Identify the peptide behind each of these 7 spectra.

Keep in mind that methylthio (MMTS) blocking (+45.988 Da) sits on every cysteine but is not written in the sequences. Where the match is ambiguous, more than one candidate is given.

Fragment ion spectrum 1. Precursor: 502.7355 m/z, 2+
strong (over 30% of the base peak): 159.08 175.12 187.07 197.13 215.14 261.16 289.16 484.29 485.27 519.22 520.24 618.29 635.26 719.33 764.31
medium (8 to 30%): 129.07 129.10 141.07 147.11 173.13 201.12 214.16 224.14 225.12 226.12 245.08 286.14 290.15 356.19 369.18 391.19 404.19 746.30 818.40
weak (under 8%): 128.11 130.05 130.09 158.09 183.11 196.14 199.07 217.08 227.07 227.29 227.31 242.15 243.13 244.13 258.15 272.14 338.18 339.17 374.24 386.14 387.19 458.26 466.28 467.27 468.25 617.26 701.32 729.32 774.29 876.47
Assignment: GEVTVDDNR
P(correct): 99%
Not ruled out: none in contention
Theoretical neutral mass: 1003.4571 Da
Identified fragments: 158.09 [y1-NH3]; 159.08 [a2]; 175.12 [y1]; 187.07 [b2]; 258.15 [a3]; 272.14 [y2-NH3]; 286.14 [b3]; 289.16 [y2]; 369.18 [b4-H2O]; 387.19 [b4]; 404.19 [y3]; 468.25 [b5-H2O]; 519.22 [y4]; 618.29 [y5]; 701.32 [y6-H2O]; 719.33 [y6]; 818.40 [y7]

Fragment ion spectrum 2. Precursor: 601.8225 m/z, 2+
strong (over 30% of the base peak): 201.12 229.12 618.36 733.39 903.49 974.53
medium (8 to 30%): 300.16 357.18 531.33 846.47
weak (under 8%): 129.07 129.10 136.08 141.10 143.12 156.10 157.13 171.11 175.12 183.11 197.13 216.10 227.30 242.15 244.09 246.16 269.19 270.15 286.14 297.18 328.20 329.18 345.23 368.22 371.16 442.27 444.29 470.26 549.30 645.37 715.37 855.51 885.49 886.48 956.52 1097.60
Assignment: DIAGLDSSVVAR
P(correct): 99%
Not ruled out: none in contention
Theoretical neutral mass: 1201.6303 Da
Identified fragments: 129.07 [AG internal]; 143.12 [GL-CO internal]; 171.11 [GL internal]; 175.12 [y1]; 201.12 [a2]; 229.12 [b2]; 242.15 [IAG internal]; 246.16 [y2]; 286.14 [GLD internal]; 300.16 [b3]; 328.20 [y3-NH3]; 329.18 [a4]; 345.23 [y3]; 357.18 [b4]; 442.27 [a5]; 444.29 [y4]; 470.26 [b5]; 531.33 [y5]; 618.36 [y6]; 715.37 [y7-H2O]; 733.39 [y7]; 846.47 [y8]; 885.49 [y9-H2O]; 903.49 [y9]; 956.52 [y10-H2O]; 974.53 [y10]

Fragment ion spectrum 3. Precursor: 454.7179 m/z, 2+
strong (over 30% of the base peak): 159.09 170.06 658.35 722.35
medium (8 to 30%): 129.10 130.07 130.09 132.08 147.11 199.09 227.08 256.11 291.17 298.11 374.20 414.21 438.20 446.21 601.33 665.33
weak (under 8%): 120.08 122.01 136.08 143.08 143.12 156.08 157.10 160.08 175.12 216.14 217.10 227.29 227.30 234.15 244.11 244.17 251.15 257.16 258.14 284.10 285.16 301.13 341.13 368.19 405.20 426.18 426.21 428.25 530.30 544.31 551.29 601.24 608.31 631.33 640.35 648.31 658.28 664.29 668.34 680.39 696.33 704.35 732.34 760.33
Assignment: WGGGIM(ox)GSK
P(correct): 99%
Not ruled out: none in contention
Theoretical neutral mass: 907.4222 Da
Identified fragments: 129.10 [y1-H2O]; 130.09 [y1-NH3]; 147.11 [y1]; 159.09 [W immonium]; 216.14 [y2-H2O]; 234.15 [y2]; 244.11 [b2]; 285.16 [GGGI internal]; 291.17 [y3]; 301.13 [b3]; 374.20 [y4-CH4SO]; 438.20 [y4]; 446.21 [prec-NH3++]; 544.31 [y6-CH4SO]; 551.29 [y5]; 601.33 [y7-CH4SO]; 608.31 [y6]; 658.35 [y8-CH4SO]; 665.33 [y7]; 704.35 [y8-H2O]; 722.35 [y8]

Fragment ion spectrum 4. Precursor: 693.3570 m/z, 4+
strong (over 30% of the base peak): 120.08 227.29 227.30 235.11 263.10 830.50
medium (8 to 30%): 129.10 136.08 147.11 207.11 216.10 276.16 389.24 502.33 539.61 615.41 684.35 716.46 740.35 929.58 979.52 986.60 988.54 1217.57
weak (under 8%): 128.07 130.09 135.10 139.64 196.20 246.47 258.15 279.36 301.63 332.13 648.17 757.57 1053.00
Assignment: DFADSFLGAQREAAASFGVNTILLEK
P(correct): 90%
Not ruled out: none in contention
Theoretical neutral mass: 2769.3974 Da
Identified fragments: 120.08 [F immonium]; 129.10 [y1-H2O]; 130.09 [y1-NH3]; 147.11 [y1]; 216.10 [NT internal]; 235.11 [a2]; 258.15 [y2-H2O]; 263.10 [b2]; 276.16 [y2]; 389.24 [y3]; 502.33 [y4]; 615.41 [y5]; 716.46 [y6]; 740.35 [b14++]; 830.50 [y7]; 929.58 [y8]; 979.52 [y19-NH3++]; 986.60 [y9]

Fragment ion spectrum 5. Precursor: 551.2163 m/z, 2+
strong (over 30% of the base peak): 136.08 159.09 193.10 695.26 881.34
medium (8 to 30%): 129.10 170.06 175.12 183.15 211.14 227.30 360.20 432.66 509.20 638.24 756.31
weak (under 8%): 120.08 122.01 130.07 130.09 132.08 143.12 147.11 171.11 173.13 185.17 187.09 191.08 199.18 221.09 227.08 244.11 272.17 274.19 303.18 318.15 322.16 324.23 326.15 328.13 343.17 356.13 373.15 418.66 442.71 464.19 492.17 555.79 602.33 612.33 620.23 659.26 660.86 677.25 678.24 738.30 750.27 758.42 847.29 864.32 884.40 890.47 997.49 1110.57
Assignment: GYWGECGQR
P(correct): 99%
Not ruled out: none in contention
Theoretical neutral mass: 1100.4168 Da
Identified fragments: 136.08 [Y immonium]; 159.09 [W immonium]; 175.12 [y1]; 193.10 [a2]; 221.09 [b2]; 244.11 [WG internal]; 303.18 [y2]; 343.17 [y3-NH3]; 360.20 [y3]; 373.15 [WGE internal]; 432.66 [y7-NH3++]; 464.19 [b4]; 492.17 [y4-NH3]; 509.20 [y4]; 620.23 [y5-H2O]; 638.24 [y5]; 677.25 [y6-H2O]; 678.24 [y6-NH3]; 695.26 [y6]; 864.32 [y7-NH3]; 881.34 [y7]

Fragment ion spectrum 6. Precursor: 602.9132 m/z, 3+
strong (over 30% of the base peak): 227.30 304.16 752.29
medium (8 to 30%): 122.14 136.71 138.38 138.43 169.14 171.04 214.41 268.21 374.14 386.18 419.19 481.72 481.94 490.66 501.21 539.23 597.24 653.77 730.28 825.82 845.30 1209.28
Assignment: RGGDDGGDDEGNSRDER
P(correct): 90%
Not ruled out: none in contention
Theoretical neutral mass: 1805.7161 Da
Identified fragments: 304.16 [y2]; 386.18 [b4]; 419.19 [y3]; 481.72 [y8++]; 501.21 [b5]; 539.23 [y9++]; 597.24 [prec-NH3+++]; 653.77 [y12++]; 730.28 [b8]; 752.29 [b15++]; 825.82 [y16++]; 845.30 [b9]

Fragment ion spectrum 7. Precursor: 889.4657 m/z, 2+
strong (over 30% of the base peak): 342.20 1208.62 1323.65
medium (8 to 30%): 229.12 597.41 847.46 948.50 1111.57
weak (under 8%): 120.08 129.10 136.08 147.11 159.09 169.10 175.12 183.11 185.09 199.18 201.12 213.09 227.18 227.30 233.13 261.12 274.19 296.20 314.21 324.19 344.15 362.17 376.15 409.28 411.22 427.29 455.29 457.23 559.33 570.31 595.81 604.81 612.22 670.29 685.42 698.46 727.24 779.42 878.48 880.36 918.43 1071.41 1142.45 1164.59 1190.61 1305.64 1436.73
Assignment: LDLIDPYTCTPLIVR
P(correct): 99%
Not ruled out: none in contention
Theoretical neutral mass: 1776.9154 Da
Identified fragments: 136.08 [Y immonium]; 175.12 [y1]; 185.09 [DP-CO internal]; 199.18 [LI-CO internal]; 201.12 [a2]; 213.09 [DP internal]; 227.18 [LI internal]; 229.12 [b2]; 233.13 [PY-CO internal]; 261.12 [PY internal]; 274.19 [y2]; 314.21 [a3]; 324.19 [b3-H2O]; 342.20 [b3]; 362.17 [PYT internal]; 376.15 [DPY internal]; 427.29 [a4]; 455.29 [b4]; 457.23 [DLID internal]; 570.31 [b5]; 595.81 [y10-H2O++]; 597.41 [y5]; 604.81 [y10++]; 612.22 [PYTCT internal]; 698.46 [y6]; 847.46 [y7]; 948.50 [y8]; 1111.57 [y9]; 1190.61 [y10-H2O]; 1208.62 [y10]; 1305.64 [y11-H2O]; 1323.65 [y11]; 1436.73 [y12]

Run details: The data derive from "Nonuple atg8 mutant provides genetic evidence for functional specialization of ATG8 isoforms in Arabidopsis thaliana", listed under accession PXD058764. The biological source of the sample is Arabidopsis thaliana. Recorded for this sample: strain: Col-0; material: seedlings, 7-day-old; extract: streptavidin pull-down of biotinylated proteins, on-bead trypsin digest. Protein digestion was performed with trypsin. The spectra come from Orbitrap Exploris 480, and fragmentation was by HCD.